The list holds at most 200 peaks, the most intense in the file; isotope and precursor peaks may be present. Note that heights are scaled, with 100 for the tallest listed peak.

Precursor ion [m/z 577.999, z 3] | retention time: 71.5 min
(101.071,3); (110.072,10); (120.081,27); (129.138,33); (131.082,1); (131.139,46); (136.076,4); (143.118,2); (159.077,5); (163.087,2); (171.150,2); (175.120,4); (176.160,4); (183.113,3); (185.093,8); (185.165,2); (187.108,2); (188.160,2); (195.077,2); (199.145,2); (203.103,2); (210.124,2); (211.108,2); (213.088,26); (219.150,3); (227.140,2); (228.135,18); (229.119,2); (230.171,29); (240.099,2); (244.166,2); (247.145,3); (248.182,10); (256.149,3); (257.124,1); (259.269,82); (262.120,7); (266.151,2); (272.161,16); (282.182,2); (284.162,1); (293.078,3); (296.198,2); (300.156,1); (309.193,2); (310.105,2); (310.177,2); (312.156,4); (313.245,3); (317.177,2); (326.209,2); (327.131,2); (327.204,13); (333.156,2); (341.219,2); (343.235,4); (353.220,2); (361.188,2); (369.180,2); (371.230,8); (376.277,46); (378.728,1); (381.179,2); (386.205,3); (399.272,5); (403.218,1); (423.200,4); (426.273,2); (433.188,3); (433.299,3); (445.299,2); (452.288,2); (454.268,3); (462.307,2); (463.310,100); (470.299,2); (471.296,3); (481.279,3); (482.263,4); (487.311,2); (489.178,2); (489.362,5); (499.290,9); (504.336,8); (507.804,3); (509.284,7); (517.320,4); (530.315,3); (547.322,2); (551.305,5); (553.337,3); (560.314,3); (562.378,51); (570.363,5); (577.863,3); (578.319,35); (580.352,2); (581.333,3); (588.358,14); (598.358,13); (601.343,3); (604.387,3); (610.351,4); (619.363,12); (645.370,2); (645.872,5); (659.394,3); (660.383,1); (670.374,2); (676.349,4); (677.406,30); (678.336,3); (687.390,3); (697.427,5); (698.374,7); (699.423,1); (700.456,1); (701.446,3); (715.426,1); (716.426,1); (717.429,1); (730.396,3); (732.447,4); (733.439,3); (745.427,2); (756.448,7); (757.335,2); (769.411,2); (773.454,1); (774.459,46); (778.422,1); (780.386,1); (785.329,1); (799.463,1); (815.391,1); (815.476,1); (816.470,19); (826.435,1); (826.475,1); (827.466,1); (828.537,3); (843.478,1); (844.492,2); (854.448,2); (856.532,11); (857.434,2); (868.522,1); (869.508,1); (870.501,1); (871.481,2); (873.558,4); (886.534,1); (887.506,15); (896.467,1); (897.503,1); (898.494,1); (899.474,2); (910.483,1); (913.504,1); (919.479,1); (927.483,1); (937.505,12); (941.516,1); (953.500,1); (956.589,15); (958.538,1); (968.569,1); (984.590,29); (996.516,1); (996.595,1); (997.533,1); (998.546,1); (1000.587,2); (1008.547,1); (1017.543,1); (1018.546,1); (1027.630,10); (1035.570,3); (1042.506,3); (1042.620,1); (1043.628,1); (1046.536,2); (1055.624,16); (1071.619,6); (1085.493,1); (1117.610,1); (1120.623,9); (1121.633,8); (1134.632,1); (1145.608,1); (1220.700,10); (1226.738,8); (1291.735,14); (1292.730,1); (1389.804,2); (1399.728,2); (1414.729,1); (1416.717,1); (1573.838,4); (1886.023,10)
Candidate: TGIVQVVFNPDVSK[TMT6plex] [almost certain]
Molecular formula: C76[13C]4H131N18[15N]O23; Calculated mass: 1730.9770 Da; Bond coverage: 12 of 13; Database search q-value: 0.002; Protein match: Aspartate--tRNA(Asp/Asn) ligase (aspS, O32038); Protein positions: 44-57; Protein's organism: Bacillus subtilis; Order not fixed by the main ion series: T1-G2
Fragment ions: 463.310 = y2, 562.378 = y3, 131.139 = reporter, 376.277 = y1, 774.459 = y5, 129.138 = reporter, 677.406 = y4, 230.171 = intact tag, 120.081 = immonium F, 272.161 = b3, 327.204 = VQV internal, 598.358 = b6, 499.290 = b5, 371.230 = b4, 756.448 = y5-H2O, 509.284 = y7-H2O 2+, 697.427 = b7, 159.077 = b2, 570.363 = a6, 312.156 = PDV internal, 343.235 = a4, 482.263 = b5-NH3, 481.279 = b5-H2O, 1035.570 = y7, 471.296 = a5, 581.333 = b6-NH3, 659.394 = y4-H2O, 101.071 = immonium Q, 580.352 = b6-H2O, 327.131 = NPD internal, 445.299 = y2-H2O, 426.273 = VQVV internal, 341.219 = IVQ internal, 353.220 = b4-H2O, 361.188 = VFN internal, 871.481 = y6-NH3, 844.492 = b8, 244.166 = a3, 660.383 = y4-NH3, 378.728 = y5-H2O 2+, 1134.632 = y8, 941.516 = b9-NH3, 827.466 = b8-NH3, 958.538 = b9, 1117.610 = y8-NH3

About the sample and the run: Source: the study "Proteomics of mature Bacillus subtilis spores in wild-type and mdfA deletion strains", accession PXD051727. The sample originates from Bacillus subtilis PY79. Recorded for this sample: strain: PY79; material: mature spores; extract: high pH reversed-phase peptide fraction; fraction: 4. Protein digestion was performed with trypsin. Run on Orbitrap Fusion.